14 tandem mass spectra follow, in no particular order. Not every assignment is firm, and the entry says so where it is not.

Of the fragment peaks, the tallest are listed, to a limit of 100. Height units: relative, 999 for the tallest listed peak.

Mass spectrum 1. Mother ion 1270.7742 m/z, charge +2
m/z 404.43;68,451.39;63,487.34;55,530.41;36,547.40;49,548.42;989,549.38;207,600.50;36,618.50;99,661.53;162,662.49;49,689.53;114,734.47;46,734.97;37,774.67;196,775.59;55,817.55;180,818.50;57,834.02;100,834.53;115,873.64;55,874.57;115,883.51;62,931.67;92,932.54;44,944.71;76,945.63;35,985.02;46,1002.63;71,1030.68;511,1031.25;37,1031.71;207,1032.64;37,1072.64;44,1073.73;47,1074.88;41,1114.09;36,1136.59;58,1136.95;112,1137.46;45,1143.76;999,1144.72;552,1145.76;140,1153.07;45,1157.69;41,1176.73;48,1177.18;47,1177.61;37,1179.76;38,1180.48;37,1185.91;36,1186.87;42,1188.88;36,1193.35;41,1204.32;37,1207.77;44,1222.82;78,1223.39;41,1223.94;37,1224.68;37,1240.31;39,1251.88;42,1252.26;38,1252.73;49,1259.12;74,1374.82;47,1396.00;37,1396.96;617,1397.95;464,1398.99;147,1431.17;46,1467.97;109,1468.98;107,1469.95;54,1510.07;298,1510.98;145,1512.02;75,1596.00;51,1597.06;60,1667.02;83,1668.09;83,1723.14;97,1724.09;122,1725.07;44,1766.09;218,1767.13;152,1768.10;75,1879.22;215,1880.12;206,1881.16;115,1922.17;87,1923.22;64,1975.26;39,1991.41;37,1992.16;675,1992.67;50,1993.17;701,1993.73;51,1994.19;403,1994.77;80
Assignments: b1 404.43, y1 451.39, b2-H2O 487.34, y2-H2O 530.41, y2 548.42, y2 M+1 549.38, b3-H2O 600.50, b3 618.50, y3 661.53, y3 M+1 662.49, b4 689.53, y4 774.67, y4 M+1 775.59, b5 817.55, b5 M+1 818.50, y13^2+ 834.02, y5 873.64, b6 874.57, b7 931.67, b7 M+1 932.54, y6 944.71, y6 M+1 945.63, a8 1002.63, b8 1030.68, y7 1073.73, y7 M+1 1074.88, b9 1143.76, b9 M+1 1144.72, y8 1186.87, b10-H2O 1222.82, y10 1397.95, y10 M+1 1398.99, b12 1467.97, b12 M+1 1468.98, y11 1510.98, y11 M+1 1512.02, b13 1597.06, y13 1667.02, y14 1724.09, y14 M+1 1725.07, b17-H2O 1975.26
Candidates, best first:
- (+304.21)-VTIAQGGVLPNIQ(+0.98)AVLLPK(+304.21)	0.65
- (+304.21)-VTIAQGGVLPN(+0.98)IQAVLLPK(+304.21)	0.20
- (+304.21)-VTIAQGGVLPNIQAVLLPK(+304.21) isolated at M+1	0.10

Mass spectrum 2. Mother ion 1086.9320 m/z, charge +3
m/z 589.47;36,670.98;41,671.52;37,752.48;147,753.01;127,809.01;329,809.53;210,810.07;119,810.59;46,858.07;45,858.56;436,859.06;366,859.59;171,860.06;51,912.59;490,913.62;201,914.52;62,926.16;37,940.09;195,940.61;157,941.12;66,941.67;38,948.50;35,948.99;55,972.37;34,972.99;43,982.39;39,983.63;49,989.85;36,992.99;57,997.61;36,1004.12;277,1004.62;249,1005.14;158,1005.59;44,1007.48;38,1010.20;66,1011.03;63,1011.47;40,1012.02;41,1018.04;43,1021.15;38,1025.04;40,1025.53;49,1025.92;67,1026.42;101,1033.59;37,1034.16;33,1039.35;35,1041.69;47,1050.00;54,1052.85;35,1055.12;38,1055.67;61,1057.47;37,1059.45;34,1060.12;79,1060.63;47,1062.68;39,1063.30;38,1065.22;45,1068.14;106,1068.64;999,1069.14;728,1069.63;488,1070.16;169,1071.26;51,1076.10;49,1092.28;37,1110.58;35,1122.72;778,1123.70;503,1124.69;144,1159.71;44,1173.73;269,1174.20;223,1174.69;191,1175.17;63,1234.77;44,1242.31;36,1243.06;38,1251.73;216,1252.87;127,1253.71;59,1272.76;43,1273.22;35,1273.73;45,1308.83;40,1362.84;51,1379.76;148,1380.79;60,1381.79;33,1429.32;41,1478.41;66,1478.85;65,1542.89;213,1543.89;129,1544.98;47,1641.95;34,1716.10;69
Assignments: b7^2+ 752.48, b8^2+ 809.01, b9^2+ 858.56, y8 912.59, y8 M+1 913.62, b10^2+ 940.09, b11^2+ 1004.62, y9 1025.53, y17^2+ 1041.69, b12^2+ 1069.14, y10 1122.72, y10 M+1 1123.70, b14^2+ 1174.20, y11 1251.73, y11 M+1 1252.87, b16^2+ 1273.22, b17^2+ 1308.83, b19^2+ 1429.32, b20^2+ 1478.85, b21^2+ 1542.89, b9 1716.10
Candidates, best first:
- (+304.21)-K(+304.21)LAQQYYLVYQ(+0.98)EPIPTAQLVQR	0.70
- (+304.21)-K(+304.21)LAQQYYLVYQEPIPTAQLVQR isolated at M+1	0.15

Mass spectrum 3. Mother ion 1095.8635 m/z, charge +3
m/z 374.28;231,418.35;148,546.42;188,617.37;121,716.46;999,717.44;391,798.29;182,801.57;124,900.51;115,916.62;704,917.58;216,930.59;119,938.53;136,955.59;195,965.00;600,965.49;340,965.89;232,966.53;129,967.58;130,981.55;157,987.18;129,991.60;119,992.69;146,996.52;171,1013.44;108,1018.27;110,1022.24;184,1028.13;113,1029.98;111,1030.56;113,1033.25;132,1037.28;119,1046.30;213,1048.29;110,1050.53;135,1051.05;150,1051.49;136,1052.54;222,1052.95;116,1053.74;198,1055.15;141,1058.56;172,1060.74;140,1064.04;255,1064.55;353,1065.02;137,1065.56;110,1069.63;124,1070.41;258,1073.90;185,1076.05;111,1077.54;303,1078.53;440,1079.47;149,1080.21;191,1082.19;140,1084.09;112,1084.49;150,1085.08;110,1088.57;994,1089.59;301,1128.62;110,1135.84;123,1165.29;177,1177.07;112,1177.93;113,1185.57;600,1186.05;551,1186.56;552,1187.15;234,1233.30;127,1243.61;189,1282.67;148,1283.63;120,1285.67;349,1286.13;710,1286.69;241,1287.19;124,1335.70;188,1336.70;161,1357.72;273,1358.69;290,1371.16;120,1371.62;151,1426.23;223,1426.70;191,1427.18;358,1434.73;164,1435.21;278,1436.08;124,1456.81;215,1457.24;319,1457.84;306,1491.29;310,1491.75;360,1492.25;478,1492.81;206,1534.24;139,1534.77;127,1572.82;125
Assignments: y4 374.28, b1 418.35, y6 or b2 546.42, b3 617.37, y8 716.46, y8 M+1 717.44, b5 801.57, b15^2+ 900.51, b6 916.62, b6 M+1 917.58, b16^2+ 965.00, b7 1030.56, y23^2+ 1064.04, y12 1088.57, y12 M+1 1089.59, y25^2+ 1185.57, b23^2+ 1285.67, y15 1357.72, y15 M+1 1358.69, y30^2+ 1434.73, b27^2+ 1456.81, b28^2+ 1492.25
Candidates, best first:
- (+304.21)-LQAALDNEAGGRPAMEPGN(+0.98)GSLDLGGDAAGR	0.90

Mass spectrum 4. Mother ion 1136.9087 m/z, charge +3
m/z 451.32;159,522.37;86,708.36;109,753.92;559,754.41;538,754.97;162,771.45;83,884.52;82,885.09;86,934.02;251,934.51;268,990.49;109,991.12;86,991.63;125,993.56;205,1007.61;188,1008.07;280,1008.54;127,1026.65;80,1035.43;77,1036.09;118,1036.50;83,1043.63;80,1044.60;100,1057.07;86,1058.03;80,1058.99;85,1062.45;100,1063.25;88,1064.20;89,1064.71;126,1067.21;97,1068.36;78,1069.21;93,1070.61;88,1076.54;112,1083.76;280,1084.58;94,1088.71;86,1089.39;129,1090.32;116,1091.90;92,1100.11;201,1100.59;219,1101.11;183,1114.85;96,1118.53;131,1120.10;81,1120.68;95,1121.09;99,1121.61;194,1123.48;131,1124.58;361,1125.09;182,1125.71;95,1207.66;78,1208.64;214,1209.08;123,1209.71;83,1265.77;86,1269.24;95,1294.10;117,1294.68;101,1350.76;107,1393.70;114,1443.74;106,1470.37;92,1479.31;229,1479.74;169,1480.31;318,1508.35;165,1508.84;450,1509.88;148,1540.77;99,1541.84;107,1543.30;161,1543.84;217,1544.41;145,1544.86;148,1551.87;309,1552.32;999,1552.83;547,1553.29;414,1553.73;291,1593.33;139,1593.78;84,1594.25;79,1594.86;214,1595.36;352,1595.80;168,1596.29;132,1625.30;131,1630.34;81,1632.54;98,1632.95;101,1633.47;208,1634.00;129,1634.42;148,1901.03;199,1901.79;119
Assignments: y1 451.32, y2 522.37, y3 708.36, b11^2+ 753.92, b13^2+ or y14-H2O^2+ 885.09, b14^2+ 934.51, b7 991.63, y6 993.56, b15^2+ 1008.07, b16^2+ 1036.50, y7 1064.71, b17^2+ 1100.59, b8-H2O 1120.68, y8 1121.61, y9 1208.64, y19^2+ 1209.08, y20^2+ 1265.77, b9 1294.68, b23^2+ 1350.76, y11 1393.70, b24^2+ 1443.74, b25^2+ 1479.31, y24^2+ 1480.31, y25^2+ 1508.84, y12 1540.77, y12 M+1 1541.84
Candidates, best first:
- (+304.21)-SGPFGQIFRPDN(+0.98)FVFGQSGAGNNWAK(+304.21) isolated at M+1	0.75
- (+304.21)-SGPFGQIFRPDNFVFGQ(+0.98)SGAGNNWAK(+304.21) isolated at M+1	0.15

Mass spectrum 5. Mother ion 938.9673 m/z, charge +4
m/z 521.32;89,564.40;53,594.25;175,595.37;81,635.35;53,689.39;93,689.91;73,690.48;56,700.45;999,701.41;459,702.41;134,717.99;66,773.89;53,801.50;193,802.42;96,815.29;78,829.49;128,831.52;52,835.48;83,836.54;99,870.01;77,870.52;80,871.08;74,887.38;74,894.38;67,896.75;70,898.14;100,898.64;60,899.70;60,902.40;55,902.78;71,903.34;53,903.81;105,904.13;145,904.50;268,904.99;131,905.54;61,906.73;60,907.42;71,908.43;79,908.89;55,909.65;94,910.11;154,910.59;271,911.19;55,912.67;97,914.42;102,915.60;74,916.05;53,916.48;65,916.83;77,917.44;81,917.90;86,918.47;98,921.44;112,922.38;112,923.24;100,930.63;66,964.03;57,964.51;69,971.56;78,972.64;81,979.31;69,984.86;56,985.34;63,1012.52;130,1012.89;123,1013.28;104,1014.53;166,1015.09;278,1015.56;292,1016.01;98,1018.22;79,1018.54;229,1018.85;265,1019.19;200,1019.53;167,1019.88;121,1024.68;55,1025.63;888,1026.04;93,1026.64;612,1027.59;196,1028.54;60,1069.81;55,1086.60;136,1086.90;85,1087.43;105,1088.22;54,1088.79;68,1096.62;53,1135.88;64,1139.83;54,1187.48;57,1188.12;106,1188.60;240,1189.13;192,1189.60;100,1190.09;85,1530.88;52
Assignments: b3 564.40, y6 700.45, y6 M+1 701.41, y7 801.50, y7 M+1 802.42, b6 829.49, y8 914.42, y8 M+1 915.60, y9 971.56, b20^2+ 1018.85, b8 1025.63, y23^2+ 1139.83, y24^2+ 1188.12
Candidates, best first:
- (+304.21)-GAMPPAPVPPGTPAPPGPAAMMPDGTLGLTPPTTER isolated at M+1	0.30
- (+304.21)-GAMPPAPVPPGTPAPPGPAAMMPDGTLGLTPPTTER(+0.98)	0.05

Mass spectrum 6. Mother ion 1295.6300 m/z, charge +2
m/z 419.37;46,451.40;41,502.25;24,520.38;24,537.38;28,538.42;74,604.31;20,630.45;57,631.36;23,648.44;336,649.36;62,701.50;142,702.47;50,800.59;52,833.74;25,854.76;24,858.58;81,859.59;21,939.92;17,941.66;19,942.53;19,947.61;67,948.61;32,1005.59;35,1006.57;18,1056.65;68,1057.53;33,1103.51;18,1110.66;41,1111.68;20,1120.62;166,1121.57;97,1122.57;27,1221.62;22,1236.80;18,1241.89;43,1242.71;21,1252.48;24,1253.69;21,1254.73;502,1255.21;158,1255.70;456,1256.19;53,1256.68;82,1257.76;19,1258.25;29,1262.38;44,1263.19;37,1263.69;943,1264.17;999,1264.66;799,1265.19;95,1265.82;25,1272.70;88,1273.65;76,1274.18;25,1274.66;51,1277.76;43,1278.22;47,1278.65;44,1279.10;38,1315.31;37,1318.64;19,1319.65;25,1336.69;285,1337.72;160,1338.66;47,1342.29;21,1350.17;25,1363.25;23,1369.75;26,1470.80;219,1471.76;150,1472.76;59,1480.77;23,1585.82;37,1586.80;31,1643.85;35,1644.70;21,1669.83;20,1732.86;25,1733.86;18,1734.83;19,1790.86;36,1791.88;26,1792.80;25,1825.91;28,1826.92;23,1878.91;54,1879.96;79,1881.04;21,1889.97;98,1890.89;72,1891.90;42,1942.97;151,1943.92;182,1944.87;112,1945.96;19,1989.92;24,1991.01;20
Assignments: b1 419.37, y1 451.40, b2-H2O 502.25, y2 538.42, b3-H2O 630.45, b3 648.44, b3 M+1 649.36, y3 701.50, y3 M+1 702.47, y4 800.59, b5 858.58, b5 M+1 859.59, y5 947.61, y5 M+1 948.61, b6 1005.59, b6 M+1 1006.57, b7-NH3 1103.51, y6 1110.66, y6 M+1 1111.68, b7 1120.62, b7 M+1 1121.57, b8 1221.62, y8-H2O 1236.80, y8 1254.73, b9-H2O 1318.64, b9-NH3 1319.65, b9 1336.69, b9 M+1 1337.72, y9 1369.75, y10 1470.80, y10 M+1 1471.76, b11 1480.77, y11 1585.82, y11 M+1 1586.80, b12 1643.85, b12 M+1 1644.70, y12 1732.86, y12 M+1 1733.86, b13 1790.86, b13 M+1 1791.88, b14 1889.97, b14 M+1 1890.89, y14 1942.97, y14 M+1 1943.92
Candidates, best first:
- (+304.21)-NTQPIM(+15.99)N(+0.98)TN(+0.98)GSYFVYSK(+304.21)	0.99

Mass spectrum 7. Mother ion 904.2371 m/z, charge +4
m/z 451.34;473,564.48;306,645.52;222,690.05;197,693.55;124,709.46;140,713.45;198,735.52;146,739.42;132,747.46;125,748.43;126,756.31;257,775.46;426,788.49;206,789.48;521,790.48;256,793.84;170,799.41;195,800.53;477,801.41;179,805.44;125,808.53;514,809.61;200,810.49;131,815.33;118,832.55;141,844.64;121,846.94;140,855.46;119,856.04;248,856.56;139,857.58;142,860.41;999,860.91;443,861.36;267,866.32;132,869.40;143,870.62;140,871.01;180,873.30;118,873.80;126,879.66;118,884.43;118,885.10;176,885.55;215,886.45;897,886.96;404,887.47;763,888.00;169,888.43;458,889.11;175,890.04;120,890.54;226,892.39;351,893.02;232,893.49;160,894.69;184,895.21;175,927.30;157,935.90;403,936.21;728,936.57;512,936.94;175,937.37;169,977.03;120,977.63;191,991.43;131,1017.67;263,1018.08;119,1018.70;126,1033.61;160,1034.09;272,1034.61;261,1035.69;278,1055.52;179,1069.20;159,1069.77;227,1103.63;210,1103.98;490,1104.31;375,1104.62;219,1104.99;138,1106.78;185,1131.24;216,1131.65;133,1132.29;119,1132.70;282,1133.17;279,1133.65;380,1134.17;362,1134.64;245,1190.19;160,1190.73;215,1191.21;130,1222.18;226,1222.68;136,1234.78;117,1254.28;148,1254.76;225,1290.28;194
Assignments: y1 451.34, y2 564.48, y3 693.55, y4 808.53, y4 M+1 809.61, y13^2+ 895.21, b12^2+ 977.03, b13^2+ 1033.61, y6 1035.69, b14^2+ 1069.20, y7 1106.78, b15^2+ 1133.65, b16^2+ 1190.19, y8 1234.78, b17^2+ 1254.28
Candidates, best first:
- (+304.21)-K(+304.21)LDGETTDLQDQIAELQAQVDELK(+304.21) isolated at M+1	0.40
- (+304.21)-K(+304.21)LDGETTDLQDQIAELQ(+0.98)AQVDELK(+304.21)	0.20
- (+304.21)-K(+304.21)LDGETTDLQDQ(+0.98)IAELQAQVDELK(+304.21)	0.10
- (+304.21)-K(+304.21)LDGETTDLQ(+0.98)DQIAELQAQVDELK(+304.21)	0.10

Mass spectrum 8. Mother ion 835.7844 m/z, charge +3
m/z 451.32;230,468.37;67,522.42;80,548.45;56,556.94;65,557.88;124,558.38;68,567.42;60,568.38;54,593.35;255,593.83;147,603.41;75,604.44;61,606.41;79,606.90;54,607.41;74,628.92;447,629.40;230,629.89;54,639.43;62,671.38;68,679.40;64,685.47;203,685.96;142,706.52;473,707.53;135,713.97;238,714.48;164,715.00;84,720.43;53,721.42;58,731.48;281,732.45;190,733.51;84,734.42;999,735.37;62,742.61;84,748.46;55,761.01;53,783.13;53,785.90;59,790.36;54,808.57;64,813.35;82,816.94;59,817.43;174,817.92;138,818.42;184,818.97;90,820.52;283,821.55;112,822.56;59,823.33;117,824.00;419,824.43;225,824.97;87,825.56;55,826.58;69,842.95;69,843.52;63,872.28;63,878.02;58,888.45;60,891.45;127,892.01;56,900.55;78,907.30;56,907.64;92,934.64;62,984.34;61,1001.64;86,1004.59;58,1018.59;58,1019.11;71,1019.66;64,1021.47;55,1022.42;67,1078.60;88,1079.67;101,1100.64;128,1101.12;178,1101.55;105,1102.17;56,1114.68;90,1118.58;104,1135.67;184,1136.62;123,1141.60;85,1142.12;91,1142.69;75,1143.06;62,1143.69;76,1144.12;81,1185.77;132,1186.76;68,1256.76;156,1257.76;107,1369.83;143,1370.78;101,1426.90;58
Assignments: y1 451.32, b1 468.37, y2 522.42, b2 567.42, b9^2+ 628.92, b10^2+ 685.47, y4 706.52, y4 M+1 707.53, b11^2+ 713.97, b12^2+ 742.61, y5 820.52, y5 M+1 821.55, b14^2+ 843.52, b5 888.45, y15^2+ or b15-H2O^2+ 891.45, b15^2+ 900.55, y6 907.64, y16^2+ 934.64, b6 1001.64, y7-H2O 1004.59, y8 1079.67, b7 1114.68, y9-H2O 1118.58, b8 1185.77, b8 M+1 1186.76, b9 1256.76, b9 M+1 1257.76, b10 1369.83, b10 M+1 1370.78, b11 1426.90
Candidates, best first:
- (+304.21)-YVASYLLAALGGN(+0.98)SNPSAK(+304.21)	0.50
- (+304.21)-YVASYLLAALGGNSNPSAK(+304.21) isolated at M+1	0.40
- (+304.21)-YVASYLLAALGGNSN(+0.98)PSAK(+304.21)	0.05

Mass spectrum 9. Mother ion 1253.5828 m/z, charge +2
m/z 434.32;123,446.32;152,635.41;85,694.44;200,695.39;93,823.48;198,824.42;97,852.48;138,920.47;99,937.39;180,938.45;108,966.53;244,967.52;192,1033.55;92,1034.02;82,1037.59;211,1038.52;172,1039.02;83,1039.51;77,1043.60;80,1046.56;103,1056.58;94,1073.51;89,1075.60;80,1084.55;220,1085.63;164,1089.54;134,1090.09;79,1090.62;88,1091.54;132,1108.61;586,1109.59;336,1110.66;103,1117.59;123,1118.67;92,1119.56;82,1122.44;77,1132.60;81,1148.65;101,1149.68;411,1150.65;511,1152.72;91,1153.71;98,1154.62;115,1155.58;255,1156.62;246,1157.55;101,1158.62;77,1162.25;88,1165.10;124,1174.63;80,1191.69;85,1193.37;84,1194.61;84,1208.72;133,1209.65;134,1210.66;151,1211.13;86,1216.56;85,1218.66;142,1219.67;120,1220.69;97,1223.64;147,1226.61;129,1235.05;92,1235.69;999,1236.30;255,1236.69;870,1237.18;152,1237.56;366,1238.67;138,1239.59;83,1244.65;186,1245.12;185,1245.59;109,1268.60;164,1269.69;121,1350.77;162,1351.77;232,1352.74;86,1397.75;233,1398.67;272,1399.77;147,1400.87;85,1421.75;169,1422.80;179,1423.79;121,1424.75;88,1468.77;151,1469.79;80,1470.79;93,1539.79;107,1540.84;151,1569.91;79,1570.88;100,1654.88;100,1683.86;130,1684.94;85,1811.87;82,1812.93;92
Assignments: b1 434.32, y4 446.32, b3 694.44, b3 M+1 695.39, b4 823.48, b4 M+1 824.42, y7 852.48, b5-H2O 920.47, b5 938.45, y8 966.53, y8 M+1 967.52, y9 1037.59, y9 M+1 1038.52, y10-NH3 1091.54, y10 1108.61, y10 M+1 1109.59, b7 1156.62, b7 M+1 1157.55, p-H2O^2+ 1244.65, b8 1269.69, y12 1350.77, b9 1398.67, b9 M+1 1399.77, y13 1421.75, y13 M+1 1422.80, b11 1540.84, b12 1654.88, y15 1683.86, y15 M+1 1684.94, y16 1812.93
Candidates, best first:
- (+304.21)-EMEEN(+0.98)FALEAANYQDTIGR	0.30
- (+304.21)-EMEENFALEAAN(+0.98)YQDTIGR	0.20
- (+304.21)-EMEENFALEAANYQDTIGR isolated at M+1	0.15

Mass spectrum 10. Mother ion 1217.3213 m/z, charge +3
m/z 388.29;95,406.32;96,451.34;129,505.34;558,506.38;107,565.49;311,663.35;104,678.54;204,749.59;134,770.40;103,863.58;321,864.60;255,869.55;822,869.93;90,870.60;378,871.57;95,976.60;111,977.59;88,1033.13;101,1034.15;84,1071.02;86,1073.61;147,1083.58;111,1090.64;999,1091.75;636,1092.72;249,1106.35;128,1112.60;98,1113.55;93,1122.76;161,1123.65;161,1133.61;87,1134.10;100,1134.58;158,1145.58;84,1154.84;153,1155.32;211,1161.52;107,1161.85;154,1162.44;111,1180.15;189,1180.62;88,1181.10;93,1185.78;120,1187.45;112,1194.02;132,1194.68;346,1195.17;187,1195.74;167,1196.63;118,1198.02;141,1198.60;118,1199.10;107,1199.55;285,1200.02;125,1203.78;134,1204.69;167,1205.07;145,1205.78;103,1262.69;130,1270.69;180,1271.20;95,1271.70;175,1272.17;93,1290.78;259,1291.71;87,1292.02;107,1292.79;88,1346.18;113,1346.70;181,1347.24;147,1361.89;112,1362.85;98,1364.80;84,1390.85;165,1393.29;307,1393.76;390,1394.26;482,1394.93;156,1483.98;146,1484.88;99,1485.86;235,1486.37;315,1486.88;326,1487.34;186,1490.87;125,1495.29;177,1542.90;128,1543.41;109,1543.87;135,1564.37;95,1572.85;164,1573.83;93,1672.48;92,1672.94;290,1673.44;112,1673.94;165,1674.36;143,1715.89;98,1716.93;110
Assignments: b1 406.32, y1 451.34, b2 505.34, b2 M+1 506.38, y2 565.49, y3 678.54, y4 749.59, b5 770.40, y5 863.58, b6 869.55, y6 976.60, y6 M+1 977.59, y7-NH3 1073.61, y18^2+ 1083.58, y7 1090.64, y7 M+1 1091.75, b9 1122.76, b21^2+ 1180.15, y8-H2O 1185.78, y8 1203.78, b23-H2O^2+ 1271.20, y9 1290.78, y9 M+1 1291.71, y10 1361.89, y10 M+1 1362.85, y24^2+ 1390.85, b25^2+ 1393.76, b12 1483.98, b12 M+1 1484.88, b27^2+ 1486.37, y11 1490.87, b28^2+ or a13 1542.90, y28^2+ 1572.85
Candidates, best first:
- (+304.21)-TVPPAVPGVTFLSGGQ(+0.98)SEEEASINLNAINK(+304.21) isolated at M+1	0.85

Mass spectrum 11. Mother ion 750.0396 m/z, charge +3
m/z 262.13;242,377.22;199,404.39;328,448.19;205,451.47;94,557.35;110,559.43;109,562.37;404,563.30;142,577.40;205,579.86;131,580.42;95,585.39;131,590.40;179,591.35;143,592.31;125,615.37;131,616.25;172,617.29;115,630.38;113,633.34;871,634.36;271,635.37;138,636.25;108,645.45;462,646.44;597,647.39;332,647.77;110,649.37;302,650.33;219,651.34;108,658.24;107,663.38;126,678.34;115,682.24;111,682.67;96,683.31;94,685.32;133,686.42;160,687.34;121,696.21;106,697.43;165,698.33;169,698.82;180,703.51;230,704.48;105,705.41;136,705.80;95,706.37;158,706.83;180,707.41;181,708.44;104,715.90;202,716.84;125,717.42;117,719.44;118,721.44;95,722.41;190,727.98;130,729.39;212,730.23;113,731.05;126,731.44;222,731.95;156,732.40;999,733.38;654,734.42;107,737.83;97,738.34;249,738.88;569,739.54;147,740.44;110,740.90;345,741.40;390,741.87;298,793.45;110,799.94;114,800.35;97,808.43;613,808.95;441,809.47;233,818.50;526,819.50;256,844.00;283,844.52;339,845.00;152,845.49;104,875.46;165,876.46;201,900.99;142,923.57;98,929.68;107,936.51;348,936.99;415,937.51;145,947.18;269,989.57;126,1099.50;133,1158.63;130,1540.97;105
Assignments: y2 262.13, y3 377.22, b1 404.39, y4 448.19, y5 or a2 562.37, b2 590.40, y6-NH3 616.25, b8^2+ 630.38, y6 633.34, y6 M+1 634.36, b3 703.51, b3 M+1 704.48, y13^2+ 715.90, y7-NH3 729.39, y7-NH3 M+1 730.23, b11^2+ 808.43, b4 818.50, b4 M+1 819.50, b12^2+ 844.00, y8 875.46, b13^2+ 900.99, b14^2+ 936.51, y9 989.57, b7 1158.63
Candidates, best first:
- (+304.21)-VWLDPNETNEIANAN(+0.98)SR	0.90

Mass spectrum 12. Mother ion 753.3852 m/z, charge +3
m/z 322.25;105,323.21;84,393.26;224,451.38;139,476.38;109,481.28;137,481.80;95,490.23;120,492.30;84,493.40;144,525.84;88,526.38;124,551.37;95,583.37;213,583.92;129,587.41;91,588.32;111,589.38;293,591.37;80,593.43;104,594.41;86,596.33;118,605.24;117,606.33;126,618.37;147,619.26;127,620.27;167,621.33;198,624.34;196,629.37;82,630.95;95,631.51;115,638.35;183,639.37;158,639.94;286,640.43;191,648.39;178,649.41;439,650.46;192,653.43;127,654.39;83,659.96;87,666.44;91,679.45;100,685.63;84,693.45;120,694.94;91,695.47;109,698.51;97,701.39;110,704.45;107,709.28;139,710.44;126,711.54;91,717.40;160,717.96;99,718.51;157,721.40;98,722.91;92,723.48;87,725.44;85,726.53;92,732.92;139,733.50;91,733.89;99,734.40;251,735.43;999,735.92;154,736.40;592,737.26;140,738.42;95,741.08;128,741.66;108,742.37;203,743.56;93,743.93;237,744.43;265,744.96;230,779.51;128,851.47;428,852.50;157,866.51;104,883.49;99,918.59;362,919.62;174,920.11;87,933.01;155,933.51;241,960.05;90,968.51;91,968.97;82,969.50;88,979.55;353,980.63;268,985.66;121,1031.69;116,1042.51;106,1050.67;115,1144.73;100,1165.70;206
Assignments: y2 322.25, y3 393.26, y4 492.30, b2 551.37, b8^2+ 583.37, y5 621.33, b9^2+ 639.94, b10^2+ 704.45, y6 736.40, y6 M+1 737.26, b4 779.51, y7 851.47, y7 M+1 852.50, b5 866.51, b14^2+ 933.51, b6 979.55, b6 M+1 980.63, b16^2+ 1042.51, b7 1050.67, b8 1165.70
Candidates, best first:
- (+304.21)-VFEVSLADLQ(+0.98)N(+0.98)DEVAFR	0.85
- (+304.21)-VFEVSLADLQN(+0.98)DEVAFR isolated at M+1	0.15

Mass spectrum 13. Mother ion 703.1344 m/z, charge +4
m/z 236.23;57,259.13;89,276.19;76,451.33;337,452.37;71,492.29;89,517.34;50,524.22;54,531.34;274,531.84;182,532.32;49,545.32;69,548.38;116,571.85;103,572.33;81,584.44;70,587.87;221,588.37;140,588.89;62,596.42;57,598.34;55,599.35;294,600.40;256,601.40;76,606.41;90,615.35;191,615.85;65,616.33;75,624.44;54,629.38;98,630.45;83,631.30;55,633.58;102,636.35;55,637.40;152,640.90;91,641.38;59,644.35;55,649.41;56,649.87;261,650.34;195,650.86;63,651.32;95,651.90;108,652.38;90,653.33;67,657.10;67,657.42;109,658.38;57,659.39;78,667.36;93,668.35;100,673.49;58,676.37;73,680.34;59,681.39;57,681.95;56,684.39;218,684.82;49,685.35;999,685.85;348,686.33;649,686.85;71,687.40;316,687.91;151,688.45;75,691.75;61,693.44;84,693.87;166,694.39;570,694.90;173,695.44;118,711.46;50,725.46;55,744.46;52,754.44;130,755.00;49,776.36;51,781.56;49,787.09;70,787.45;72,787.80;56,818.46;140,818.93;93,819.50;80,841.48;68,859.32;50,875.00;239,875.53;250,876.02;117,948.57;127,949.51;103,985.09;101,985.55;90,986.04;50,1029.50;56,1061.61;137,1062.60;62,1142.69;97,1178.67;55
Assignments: y1 451.33, y1 M+1 452.37, a3 548.38, y3 637.40, y4-H2O 676.37, y4 694.39, b11^2+ 744.46, y12^2+ 754.44, y13^2+ 818.46, y5 841.48, y14^2+ 875.00, b6 948.57, b16^2+ 985.09, b7 1061.61, b7 M+1 1062.60
Candidates, best first:
- (+304.21)-GTLEDQIIQANPALEAFGN(+0.98)AK(+304.21)	0.85

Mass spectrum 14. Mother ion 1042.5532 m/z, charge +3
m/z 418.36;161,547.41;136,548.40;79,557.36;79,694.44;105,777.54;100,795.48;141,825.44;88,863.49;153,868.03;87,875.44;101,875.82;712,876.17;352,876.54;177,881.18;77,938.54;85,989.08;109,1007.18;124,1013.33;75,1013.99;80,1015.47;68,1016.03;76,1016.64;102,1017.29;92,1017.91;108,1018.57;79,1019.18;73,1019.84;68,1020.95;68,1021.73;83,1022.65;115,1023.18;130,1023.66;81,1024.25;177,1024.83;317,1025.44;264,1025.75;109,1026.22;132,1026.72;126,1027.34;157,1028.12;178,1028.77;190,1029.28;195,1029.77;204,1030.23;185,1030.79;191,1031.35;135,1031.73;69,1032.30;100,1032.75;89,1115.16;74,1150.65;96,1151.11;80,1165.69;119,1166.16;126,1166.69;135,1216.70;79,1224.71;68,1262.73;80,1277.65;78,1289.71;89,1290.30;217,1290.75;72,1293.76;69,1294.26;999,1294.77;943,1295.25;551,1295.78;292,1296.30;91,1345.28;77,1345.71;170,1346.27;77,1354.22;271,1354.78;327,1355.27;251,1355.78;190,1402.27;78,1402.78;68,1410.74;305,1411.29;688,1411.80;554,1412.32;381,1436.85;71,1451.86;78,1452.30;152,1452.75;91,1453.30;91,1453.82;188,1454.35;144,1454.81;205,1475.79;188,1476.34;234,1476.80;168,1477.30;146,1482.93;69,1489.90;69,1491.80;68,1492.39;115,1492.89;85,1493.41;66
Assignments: b1 418.36, b2 547.41, b3 694.44, b4-H2O or y16^3+ 777.54, b4 795.48, y6 825.44, b6 1021.73, y8 1025.44, b13^2+ 1115.16, b14^2+ 1150.65, y16^2+ 1165.69, b8 1262.73, y18^2+ 1289.71, y19^2+ 1354.22, b19^2+ 1475.79
Candidates, best first:
- (+304.21)-IEFTPEQIEEFK(+304.21)EAFQLFDR isolated at M+1	0.45
- (+304.21)-IEFTPEQ(+0.98)IEEFK(+304.21)EAFQLFDR	0.15
- (+304.21)-IEFTPEQIEEFK(+304.21)EAFQ(+0.98)LFDR	0.15

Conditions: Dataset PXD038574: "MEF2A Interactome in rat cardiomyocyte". Taxonomy: Rattus norvegicus. Sample details: strain: Sprague Dawley; material: primary neonatal cardiomyocytes; treatment: anti-Flag immunoprecipitation; medium: DMEM/F12 with 10% fetal bovine serum; mixed conditions: 3 Flag-MEF2A transfected and 3 non-transfected control IPs. The digesting enzyme was trypsin. MS instrument: Orbitrap Fusion | fragmentation: CID. Fragment m/z values are accurate only to about 0.5.